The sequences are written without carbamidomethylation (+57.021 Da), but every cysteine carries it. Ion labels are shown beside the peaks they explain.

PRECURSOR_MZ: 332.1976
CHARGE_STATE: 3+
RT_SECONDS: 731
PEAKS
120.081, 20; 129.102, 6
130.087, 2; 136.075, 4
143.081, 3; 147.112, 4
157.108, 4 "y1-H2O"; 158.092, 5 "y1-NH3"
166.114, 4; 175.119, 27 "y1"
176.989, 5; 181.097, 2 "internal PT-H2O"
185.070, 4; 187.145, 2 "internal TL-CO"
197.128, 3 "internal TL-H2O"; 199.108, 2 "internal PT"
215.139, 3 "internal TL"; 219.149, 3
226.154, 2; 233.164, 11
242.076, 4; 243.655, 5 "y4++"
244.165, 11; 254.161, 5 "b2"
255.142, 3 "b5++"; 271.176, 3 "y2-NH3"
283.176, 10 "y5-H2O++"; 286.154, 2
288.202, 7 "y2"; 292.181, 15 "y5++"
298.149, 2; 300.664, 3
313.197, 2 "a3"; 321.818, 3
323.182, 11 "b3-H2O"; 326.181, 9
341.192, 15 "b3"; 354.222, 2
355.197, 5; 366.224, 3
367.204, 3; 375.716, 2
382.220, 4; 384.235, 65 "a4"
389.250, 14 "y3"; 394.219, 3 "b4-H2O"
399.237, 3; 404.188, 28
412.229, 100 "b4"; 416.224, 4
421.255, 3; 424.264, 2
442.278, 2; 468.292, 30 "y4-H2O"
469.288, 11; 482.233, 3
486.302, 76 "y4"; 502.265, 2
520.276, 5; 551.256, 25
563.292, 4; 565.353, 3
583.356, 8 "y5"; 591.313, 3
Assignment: RPSAPPTLR
Conf.: 99%
PTMs: none | Formula: C43H75N15O12 | Cleavages seen: 7 of 8 | Residues the ladder does not order: R1-P2

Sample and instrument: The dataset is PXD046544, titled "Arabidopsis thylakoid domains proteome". This one is from Arabidopsis thaliana. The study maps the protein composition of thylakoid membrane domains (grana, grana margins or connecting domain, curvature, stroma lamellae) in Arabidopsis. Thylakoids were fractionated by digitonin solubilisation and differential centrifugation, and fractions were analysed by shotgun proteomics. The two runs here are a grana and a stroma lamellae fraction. Conditions of this sample: strain: Col-0; genotype: wild type; material: thylakoid grana fraction. The protein sample was treated with trypsin for digestion. Instrument = Q Exactive; fragmentation = HCD.